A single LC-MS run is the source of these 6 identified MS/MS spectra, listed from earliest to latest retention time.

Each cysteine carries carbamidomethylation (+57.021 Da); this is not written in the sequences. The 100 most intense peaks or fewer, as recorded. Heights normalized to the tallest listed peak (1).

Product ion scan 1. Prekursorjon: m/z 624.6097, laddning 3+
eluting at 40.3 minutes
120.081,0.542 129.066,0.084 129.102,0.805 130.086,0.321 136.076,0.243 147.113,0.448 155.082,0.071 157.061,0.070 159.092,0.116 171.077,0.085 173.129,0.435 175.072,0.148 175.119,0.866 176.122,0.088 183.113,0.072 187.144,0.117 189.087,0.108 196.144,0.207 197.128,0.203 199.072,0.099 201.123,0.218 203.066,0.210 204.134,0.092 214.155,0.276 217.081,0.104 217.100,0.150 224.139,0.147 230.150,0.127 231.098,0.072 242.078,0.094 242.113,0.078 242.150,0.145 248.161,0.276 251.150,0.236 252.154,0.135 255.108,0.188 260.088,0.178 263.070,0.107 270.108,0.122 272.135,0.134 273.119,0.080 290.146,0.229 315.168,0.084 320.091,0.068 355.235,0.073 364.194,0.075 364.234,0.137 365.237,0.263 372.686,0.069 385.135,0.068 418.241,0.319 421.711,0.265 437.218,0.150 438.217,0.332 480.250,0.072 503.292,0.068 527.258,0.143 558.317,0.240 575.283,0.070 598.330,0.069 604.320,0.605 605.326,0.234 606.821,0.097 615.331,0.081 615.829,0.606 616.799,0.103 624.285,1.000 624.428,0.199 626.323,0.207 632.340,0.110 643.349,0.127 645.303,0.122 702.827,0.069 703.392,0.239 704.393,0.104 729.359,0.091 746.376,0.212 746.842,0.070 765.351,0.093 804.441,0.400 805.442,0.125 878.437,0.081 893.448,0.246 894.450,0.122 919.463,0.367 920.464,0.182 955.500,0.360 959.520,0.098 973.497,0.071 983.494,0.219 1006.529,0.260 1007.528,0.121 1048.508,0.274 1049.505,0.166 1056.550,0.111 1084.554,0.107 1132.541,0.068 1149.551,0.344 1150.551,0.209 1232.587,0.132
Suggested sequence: ISDSGDM[Oxidation]TEDTVWKDR at M+1 - secure, 99%
Theoretical neutral mass: 1869.8051 Da | Share of listed intensity explained: 33% | Backbone bonds with an ion: 10 of 15 | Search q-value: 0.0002 | Protein: Phospholipid/glycerol acyltransferase domain-containing protein (TDE_2222, Q73KJ6) | Position in protein: 224-239 | Organism: Treponema denticola | Precursor neutral mass: 1870.807 Da (M+1 peak) | Residues whose order the peaks leave open: I1-S2, D3-M7
Fragment annotation: 175.119 y(1) | 604.320 y(4) | 173.129 a(2) | 804.441 y(6) | 919.463 y(7) | 1149.551 y(9) | 418.241 y(3) | 1048.508 y(8) | 703.392 y(5) | 605.326 y(4) 13C | 290.146 y(2) | 201.123 b(2) | 1150.551 y(9) 13C | 920.464 y(7) 13C | 260.088 internal DSG | 1049.505 y(8) 13C | 272.135 y(2)-H2O | 1232.587 y(10)-CH4SO | 805.442 y(6) 13C | 159.092 imm W | 704.393 y(5) 13C | 242.078 internal DSG-H2O | 176.122 y(1) 13C | 273.119 y(2)-NH3 | 183.113 b(2)-H2O | 575.283 y(9)++ | 320.091 internal GDM[Oxidation]

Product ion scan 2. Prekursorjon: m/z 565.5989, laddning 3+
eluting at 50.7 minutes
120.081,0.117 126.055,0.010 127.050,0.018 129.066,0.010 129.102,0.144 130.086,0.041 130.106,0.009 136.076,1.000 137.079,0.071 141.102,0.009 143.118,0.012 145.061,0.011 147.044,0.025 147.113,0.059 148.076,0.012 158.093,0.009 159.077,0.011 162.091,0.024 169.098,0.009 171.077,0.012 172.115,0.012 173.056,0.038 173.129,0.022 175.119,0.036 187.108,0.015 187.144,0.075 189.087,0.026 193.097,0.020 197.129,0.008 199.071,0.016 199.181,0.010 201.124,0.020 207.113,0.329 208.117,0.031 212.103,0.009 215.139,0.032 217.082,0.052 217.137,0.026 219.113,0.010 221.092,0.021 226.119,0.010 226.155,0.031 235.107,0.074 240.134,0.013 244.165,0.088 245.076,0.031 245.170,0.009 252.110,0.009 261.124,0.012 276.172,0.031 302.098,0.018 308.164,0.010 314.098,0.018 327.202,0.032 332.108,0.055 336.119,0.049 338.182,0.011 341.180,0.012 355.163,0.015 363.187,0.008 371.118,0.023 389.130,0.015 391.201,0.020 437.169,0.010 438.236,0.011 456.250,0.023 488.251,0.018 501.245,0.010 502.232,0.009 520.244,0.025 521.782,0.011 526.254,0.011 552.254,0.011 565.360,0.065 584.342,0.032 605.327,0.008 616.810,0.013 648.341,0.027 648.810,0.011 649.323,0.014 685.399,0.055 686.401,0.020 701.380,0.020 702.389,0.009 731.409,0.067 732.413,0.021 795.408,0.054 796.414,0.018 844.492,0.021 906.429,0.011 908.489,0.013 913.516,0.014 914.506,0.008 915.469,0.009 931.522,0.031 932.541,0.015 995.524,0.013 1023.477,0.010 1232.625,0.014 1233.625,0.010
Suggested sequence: YAYGDESIFKEM[Oxidation]PK at M+1 - secure, 99%
Theoretical neutral mass: 1692.7705 Da | Share of listed intensity explained: 76% | Backbone bonds with an ion: 10 of 13 | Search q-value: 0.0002 | Protein: Aminopeptidase (TDE_2337, Q73K83) | Position in protein: 68-81 | Organism: Treponema denticola | Precursor neutral mass: 1693.775 Da (M+1 peak) | Residues whose order the peaks leave open: Y1-A2, G4-E6
Fragment annotation: 136.076 imm Y | 207.113 a(2) | 129.102 y(1)-H2O | 120.081 imm F | 244.165 y(2) | 235.107 b(2) | 137.079 imm Y 13C | 731.409 y(6)-CH4SO | 147.113 y(1) | 332.108 internal DES | 795.408 y(6) | 217.082 internal ES | 336.119 internal YGD | 130.086 y(1)-NH3 | 173.056 internal GD | 327.202 y(3)-CH4SO | 584.342 y(5)-CH4SO | 226.155 y(2)-H2O | 931.522 y(8)-CH4SO | 245.076 internal DE | 276.172 internal FK | 208.117 a(2) 13C | 648.341 y(5) | 189.087 internal ES-CO | 520.244 y(4) | 173.129 internal SI-CO | 221.092 internal YG | 732.413 y(6)-CH4SO 13C | 844.492 y(7)-CH4SO | 193.097 internal YG-CO | 391.201 y(3) | 201.124 internal SI | 796.414 y(6) 13C | 302.098 internal GDE | 314.098 internal DES-H2O | 199.071 internal ES-H2O | 389.130 internal GDES | 616.810 y(11)-CH4SO++ | 908.489 y(7) | 995.524 y(8) | 145.061 internal GD-CO | 648.810 y(11)++ | 252.110 y(4)-NH3++ | 130.106 y(1)-H2O 13C | 502.232 y(4)-H2O | 245.170 y(2) 13C

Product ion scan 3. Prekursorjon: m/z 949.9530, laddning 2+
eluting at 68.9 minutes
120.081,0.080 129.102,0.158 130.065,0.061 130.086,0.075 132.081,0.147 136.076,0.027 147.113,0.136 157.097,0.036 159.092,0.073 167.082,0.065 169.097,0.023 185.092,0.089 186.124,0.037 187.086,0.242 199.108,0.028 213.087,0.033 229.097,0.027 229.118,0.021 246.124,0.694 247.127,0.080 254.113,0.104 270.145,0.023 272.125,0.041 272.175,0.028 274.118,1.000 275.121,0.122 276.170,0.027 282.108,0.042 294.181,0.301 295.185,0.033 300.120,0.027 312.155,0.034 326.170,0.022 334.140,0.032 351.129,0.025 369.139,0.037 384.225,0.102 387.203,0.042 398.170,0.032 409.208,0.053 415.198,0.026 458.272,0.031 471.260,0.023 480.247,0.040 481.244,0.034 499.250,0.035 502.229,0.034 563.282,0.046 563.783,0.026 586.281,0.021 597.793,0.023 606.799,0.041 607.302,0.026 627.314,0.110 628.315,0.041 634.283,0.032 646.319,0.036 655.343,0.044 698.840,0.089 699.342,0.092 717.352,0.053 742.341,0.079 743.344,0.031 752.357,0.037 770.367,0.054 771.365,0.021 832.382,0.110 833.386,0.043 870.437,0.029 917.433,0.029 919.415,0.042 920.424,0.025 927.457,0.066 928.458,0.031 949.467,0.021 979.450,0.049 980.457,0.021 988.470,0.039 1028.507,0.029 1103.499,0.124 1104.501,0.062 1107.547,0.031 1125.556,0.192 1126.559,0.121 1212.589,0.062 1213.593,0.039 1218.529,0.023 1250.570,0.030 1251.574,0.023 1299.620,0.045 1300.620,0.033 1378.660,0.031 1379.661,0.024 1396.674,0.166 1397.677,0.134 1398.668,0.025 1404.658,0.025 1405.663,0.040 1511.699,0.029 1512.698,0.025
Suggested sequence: SWIDPSSPTGKDFADFK at M+1 - secure, 99%
Theoretical neutral mass: 1896.8894 Da | Share of listed intensity explained: 75% | Backbone bonds with an ion: 15 of 16 | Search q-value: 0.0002 | Protein: Oligopeptidase F (pepF, Q73JD6) | Position in protein: 148-164 | Organism: Treponema denticola | Precursor neutral mass: 1897.891 Da (M+1 peak) | Residues whose order the peaks leave open: S1-W2
Fragment annotation: 274.118 b(2) | 246.124 a(2) | 294.181 y(2) | 1125.556 y(10) | 1396.674 y(13) | 129.102 y(1)-H2O | 147.113 y(1) | 1397.677 y(13) 13C | 275.121 b(2) 13C | 1126.559 y(10) 13C | 627.314 y(5) | 254.113 internal PSS-H2O | 384.225 internal PTGK | 699.342 y(13)++ 13C | 185.092 internal PS | 698.840 y(13)++ | 247.127 a(2) 13C | 120.081 imm F | 742.341 y(6) | 130.086 y(1)-NH3 | 159.092 imm W | 927.457 y(8) | 167.082 internal PS-H2O | 1212.589 y(11) | 409.208 y(3) | 563.282 y(10)++ | 1299.620 y(12) | 387.203 b(3) | 282.108 internal DPS-H2O | 272.125 internal PSS | 606.799 y(11)++ | 628.315 y(5) 13C | 480.247 y(4) | 1213.593 y(11) 13C | 186.124 internal GK | 646.319 internal PTGKDF | 157.097 internal PS-CO | 499.250 internal PTGKD | 502.229 b(4) | 1300.620 y(12) 13C | 295.185 y(2) 13C | 213.087 internal DP | 334.140 internal DFA | 928.458 y(8) 13C | 1107.547 y(10)-H2O | 1378.660 y(13)-H2O | 743.344 y(6) 13C | 870.437 y(7) | 1028.507 y(9) | 1511.699 y(14) | 199.108 internal PT | 276.170 y(2)-H2O | 300.120 internal DPS | 415.198 internal WID | 607.302 y(11)++ 13C | 563.783 y(10)++ 13C | 1512.698 y(14) 13C | 1379.661 y(13)-H2O 13C | 597.793 y(11)-H2O++ | 326.170 internal IDP | 229.118 internal ID

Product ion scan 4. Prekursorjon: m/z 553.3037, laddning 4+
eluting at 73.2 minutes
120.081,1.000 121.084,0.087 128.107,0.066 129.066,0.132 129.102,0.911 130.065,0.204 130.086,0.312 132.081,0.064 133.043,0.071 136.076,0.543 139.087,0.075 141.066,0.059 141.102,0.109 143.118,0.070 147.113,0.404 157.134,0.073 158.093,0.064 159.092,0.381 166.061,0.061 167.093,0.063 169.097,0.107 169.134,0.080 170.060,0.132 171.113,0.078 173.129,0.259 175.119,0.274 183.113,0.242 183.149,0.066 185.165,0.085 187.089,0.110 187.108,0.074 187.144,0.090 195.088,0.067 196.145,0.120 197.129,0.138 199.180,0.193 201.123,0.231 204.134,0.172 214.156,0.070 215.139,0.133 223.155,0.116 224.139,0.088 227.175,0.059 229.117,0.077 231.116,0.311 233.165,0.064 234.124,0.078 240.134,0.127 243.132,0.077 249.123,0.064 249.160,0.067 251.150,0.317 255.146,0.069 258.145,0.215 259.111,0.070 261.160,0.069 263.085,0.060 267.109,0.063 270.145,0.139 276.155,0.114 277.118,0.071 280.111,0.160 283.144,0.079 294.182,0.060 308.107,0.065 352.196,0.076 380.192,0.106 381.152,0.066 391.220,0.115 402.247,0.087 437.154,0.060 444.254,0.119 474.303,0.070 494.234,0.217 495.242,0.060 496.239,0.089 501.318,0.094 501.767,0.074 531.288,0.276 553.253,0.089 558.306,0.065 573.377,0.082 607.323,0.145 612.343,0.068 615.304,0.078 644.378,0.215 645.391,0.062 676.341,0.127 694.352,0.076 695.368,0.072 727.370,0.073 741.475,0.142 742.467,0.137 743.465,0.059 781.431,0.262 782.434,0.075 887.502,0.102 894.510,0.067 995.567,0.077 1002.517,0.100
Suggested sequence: LHENLSLSSLLDNRDIIEK at M+1 - secure, 99%
Theoretical neutral mass: 2208.1750 Da | Share of listed intensity explained: 26% | Backbone bonds with an ion: 10 of 18 | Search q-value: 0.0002 | Protein: ribose-phosphate diphosphokinase (prs, Q73J53) | Position in protein: 390-408 | Organism: Treponema denticola | Precursor neutral mass: 2209.186 Da (M+1 peak) | Residues whose order the peaks leave open: L1-H2, L7-L10, N13-I17
Fragment annotation: 129.102 y(1)-H2O | 147.113 y(1) | 251.150 b(2) | 130.086 y(1)-NH3 | 494.234 b(4) | 258.145 y(2)-H2O | 607.323 b(5) | 676.341 b(6)-H2O | 444.254 y(7)++ | 223.155 a(2) | 276.155 y(2) | 380.192 b(3) | 887.502 y(7) | 1002.517 y(8) | 352.196 a(3) | 694.352 b(6) | 501.767 y(8)++ | 558.306 y(9)++ | 495.242 b(4) 13C

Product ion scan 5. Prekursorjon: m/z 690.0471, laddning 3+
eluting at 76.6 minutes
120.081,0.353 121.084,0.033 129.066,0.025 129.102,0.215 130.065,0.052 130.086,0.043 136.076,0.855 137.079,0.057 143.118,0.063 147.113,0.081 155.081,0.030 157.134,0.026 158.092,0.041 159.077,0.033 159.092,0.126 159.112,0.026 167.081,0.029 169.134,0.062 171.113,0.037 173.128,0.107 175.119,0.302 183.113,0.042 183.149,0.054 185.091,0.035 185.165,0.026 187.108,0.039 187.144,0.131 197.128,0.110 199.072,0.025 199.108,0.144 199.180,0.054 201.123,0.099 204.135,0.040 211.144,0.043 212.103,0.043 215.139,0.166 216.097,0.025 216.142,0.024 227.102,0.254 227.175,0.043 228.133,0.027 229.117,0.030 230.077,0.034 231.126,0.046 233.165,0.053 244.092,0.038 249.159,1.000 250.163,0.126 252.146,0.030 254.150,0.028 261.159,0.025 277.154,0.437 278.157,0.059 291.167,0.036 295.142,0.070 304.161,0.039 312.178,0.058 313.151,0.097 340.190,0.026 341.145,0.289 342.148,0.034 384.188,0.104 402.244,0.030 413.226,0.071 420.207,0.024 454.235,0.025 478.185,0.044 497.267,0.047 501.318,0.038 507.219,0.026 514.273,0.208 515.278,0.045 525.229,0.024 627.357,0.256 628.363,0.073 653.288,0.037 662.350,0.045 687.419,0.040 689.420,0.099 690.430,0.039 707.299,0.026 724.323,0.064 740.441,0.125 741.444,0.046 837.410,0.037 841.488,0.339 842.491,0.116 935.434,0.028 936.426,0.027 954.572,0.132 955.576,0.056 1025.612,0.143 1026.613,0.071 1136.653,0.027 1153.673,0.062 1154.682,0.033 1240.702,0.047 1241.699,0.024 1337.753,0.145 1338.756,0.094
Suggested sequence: YILPENPSQAITIITTHR at M+1 - secure, 99%
Theoretical neutral mass: 2066.1160 Da | Share of listed intensity explained: 73% | Backbone bonds with an ion: 13 of 17 | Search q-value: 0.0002 | Protein: ABC transporter, ATP-binding protein, HlyB family (TDE_0185, Q73RA6) | Position in protein: 522-539 | Organism: Treponema denticola | Precursor neutral mass: 2067.119 Da (M+1 peak) | Residues whose order the peaks leave open: Y1-I2, L3-N6
Fragment annotation: 249.159 a(2) | 136.076 imm Y | 277.154 b(2) | 841.488 y(7) | 175.119 y(1) | 341.145 internal PEN | 627.357 y(5) | 227.102 internal PE | 514.273 y(4) | 215.139 internal IT | 1337.753 y(12) | 199.108 internal PE-CO | 1025.612 y(9) | 954.572 y(8) | 187.144 internal IT-CO | 250.163 a(2) 13C | 740.441 y(6) | 842.491 y(7) 13C | 197.128 internal IT-H2O | 384.188 internal PSQA | 313.151 internal PSQ | 1338.756 y(12) 13C | 628.363 y(5) 13C | 1026.613 y(9) 13C | 413.226 y(3) | 295.142 internal PSQ-H2O | 1153.673 y(10) | 278.157 b(2) 13C | 312.178 y(2) | 137.079 imm Y 13C | 955.576 y(8) 13C | 199.180 internal IL-CO | 183.149 internal LP-CO | 1240.702 y(11) | 741.444 y(6) 13C | 515.278 y(4) 13C | 211.144 internal LP | 212.103 internal NP | 227.175 internal IL | 158.092 y(1)-NH3 | 244.092 internal EN | 653.288 internal PENPSQ | 185.091 internal PS | 342.148 internal PEN 13C | 1154.682 y(10) 13C | 167.081 internal PS-H2O | 1136.653 y(10)-NH3 | 216.097 internal SQ | 1241.699 y(11) 13C | 216.142 internal IT 13C | 525.229 internal PENPS

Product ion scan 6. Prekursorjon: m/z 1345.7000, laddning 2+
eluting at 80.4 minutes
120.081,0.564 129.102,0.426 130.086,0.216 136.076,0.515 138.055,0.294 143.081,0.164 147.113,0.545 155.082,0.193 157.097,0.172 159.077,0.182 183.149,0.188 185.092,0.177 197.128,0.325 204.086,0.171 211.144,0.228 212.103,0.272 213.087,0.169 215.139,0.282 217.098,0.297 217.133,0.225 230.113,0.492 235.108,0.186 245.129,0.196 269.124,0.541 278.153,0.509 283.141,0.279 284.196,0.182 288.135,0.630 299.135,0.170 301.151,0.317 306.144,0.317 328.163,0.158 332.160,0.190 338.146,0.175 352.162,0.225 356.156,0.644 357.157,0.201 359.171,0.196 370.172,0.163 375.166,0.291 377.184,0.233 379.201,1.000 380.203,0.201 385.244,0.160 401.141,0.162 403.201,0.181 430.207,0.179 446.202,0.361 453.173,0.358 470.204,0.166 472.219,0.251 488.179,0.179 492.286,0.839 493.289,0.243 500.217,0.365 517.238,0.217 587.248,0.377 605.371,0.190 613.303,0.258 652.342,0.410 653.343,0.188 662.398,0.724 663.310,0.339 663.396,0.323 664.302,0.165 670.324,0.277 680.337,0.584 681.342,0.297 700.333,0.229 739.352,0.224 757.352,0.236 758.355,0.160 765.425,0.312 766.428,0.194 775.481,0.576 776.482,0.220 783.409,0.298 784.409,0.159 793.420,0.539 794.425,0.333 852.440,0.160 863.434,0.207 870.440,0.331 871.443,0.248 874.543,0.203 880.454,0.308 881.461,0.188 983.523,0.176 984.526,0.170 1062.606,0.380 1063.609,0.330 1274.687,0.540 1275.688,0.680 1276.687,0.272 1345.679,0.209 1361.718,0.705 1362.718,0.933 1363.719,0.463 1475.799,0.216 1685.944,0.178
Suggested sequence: FSAAASPGNSGGPLISPDGMVLGIITMK at M+2 - probable, 90% or FSAAASPGN[Deamidated]SGGPLISPDGMVLGIITMK at M+1 - outside chance, 5%
Deamidation and a 13C precursor both add about 1 Da.
Theoretical neutral mass: 2687.3663 Da | Share of listed intensity explained: 55% | Backbone bonds with an ion: 14 of 27 | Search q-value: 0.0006 | Protein: Serine protease (TDE_1728, Q73LY4) | Position in protein: 189-216 | Organism: Treponema denticola | Precursor neutral mass: 2689.385 Da (M+2 peak) | Residues whose order the peaks leave open: F1-S2, A5-I15, P17-D18, G19-M20
Fragment annotation (top candidate): 379.201 y(3) | 1362.718 y(13) 13C | 492.286 y(4) | 662.398 y(6) | 1361.718 y(13) | 1275.688 y(12) 13C | 356.156 internal SPGN | 288.135 b(3)-H2O | 775.481 y(7) | 120.081 imm F | 147.113 y(1) | 269.124 internal PGN | 1274.687 y(12) | 278.153 y(2) | 230.113 internal SAA | 1363.719 y(13) 13C2 | 129.102 y(1)-H2O | 1062.606 y(10) | 500.217 internal PDGMV | 1063.609 y(10) 13C | 663.396 y(6) 13C | 306.144 b(3) | 301.151 internal SAAA | 217.098 b(2)-H2O | 1276.687 y(12) 13C2 | 212.103 internal GGP | 613.303 internal PDGMVL | 493.289 y(4) 13C | 377.184 b(4) | 776.482 y(7) 13C | 517.238 b(6)-H2O | 130.086 y(1)-NH3 | 874.543 y(8) | 380.203 y(3) 13C | 357.157 internal SPGN 13C | 359.171 b(4)-H2O | 605.371 y(5) | 235.108 b(2) | 284.196 internal LGI | 430.207 b(5)-H2O | 299.135 internal SGGP | 470.204 internal PGNSGG | 385.244 internal GIIT

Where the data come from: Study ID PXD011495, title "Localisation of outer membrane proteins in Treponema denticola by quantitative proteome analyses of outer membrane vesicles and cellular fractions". This sample is of Treponema denticola ATCC 35405 origin. SDS-PAGE for 6 min, in-gel trypsin digestion, Orbitrap (Q Exactive) LC-MS/MS, label-free quantification with MaxQuant. Cleavage enzyme: trypsin. The data come from Q Exactive.